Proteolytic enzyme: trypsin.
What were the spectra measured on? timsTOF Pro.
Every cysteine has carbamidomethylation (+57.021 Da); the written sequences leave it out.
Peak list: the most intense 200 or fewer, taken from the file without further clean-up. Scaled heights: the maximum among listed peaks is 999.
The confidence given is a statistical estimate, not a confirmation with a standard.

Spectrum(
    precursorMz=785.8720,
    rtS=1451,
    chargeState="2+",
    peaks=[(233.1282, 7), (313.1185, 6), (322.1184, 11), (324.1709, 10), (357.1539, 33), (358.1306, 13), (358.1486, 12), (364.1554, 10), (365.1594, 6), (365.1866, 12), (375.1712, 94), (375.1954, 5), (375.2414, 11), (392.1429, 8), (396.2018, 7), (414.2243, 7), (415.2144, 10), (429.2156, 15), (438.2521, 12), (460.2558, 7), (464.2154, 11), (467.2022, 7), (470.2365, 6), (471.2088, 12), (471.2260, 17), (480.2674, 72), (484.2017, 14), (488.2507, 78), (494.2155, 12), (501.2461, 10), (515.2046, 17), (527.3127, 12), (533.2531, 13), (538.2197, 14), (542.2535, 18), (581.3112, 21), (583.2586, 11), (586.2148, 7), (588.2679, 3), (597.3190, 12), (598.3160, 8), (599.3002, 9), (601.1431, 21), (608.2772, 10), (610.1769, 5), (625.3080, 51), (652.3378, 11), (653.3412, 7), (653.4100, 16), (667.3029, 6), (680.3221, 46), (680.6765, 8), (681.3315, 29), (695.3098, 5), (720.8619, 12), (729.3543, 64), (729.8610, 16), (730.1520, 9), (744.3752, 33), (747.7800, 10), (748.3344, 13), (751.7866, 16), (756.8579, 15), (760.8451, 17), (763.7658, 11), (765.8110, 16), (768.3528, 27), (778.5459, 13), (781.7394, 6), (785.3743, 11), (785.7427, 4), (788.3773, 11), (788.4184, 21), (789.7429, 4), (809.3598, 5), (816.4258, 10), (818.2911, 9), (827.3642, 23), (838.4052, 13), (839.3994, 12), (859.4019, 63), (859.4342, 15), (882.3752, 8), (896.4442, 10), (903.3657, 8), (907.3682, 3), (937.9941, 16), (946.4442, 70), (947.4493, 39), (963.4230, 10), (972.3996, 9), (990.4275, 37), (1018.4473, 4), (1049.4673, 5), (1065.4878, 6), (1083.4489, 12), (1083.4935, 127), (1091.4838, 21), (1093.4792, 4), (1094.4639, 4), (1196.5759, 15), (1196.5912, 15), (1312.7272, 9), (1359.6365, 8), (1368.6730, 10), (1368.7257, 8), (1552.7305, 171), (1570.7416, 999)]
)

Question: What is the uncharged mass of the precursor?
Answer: 1569.729 Da, where the mass equals 2 times (m/z − 1.00728).

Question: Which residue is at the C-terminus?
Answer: R, arginine.

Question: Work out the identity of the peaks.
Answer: 480.2674 = y_4, 581.3112 = y_5, 744.3752 = y_6, 859.4019 = y_7, 946.4442 = y_8, 1083.4935 = y_9, 542.2535 = y_9^2+, 1196.5759 = y_10, 1359.6365 = y_11, 680.3221 = y_11^2+, 375.1712 = b_3, 488.2507 = b_4, 625.3080 = b_5, 827.3642 = b_7, 990.4275 = b_8, 1091.4838 = b_9, 1065.4878 = y_9-18, 533.2531 = y_9-18^2+, 357.1539 = b_3-18, 470.2365 = b_4-18, 471.2260 = b_4-17, 608.2772 = b_5-17, 695.3098 = b_6-17, 809.3598 = b_7-18, 460.2558 = a_4, 1570.7416 = precursor, 501.2461 = int. YLHS, 947.4493 = y_8 iso1

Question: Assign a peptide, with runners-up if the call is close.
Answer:
* NPYLHSDYTPAHR, 0.99

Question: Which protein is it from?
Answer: Signal peptide peptidase A (sppA, A0A0H3C8B4), residues 193 to 205.

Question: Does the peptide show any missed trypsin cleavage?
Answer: No, none.

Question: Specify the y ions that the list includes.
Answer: y4, y5, y6, y7, y8, y9, y10 and y11.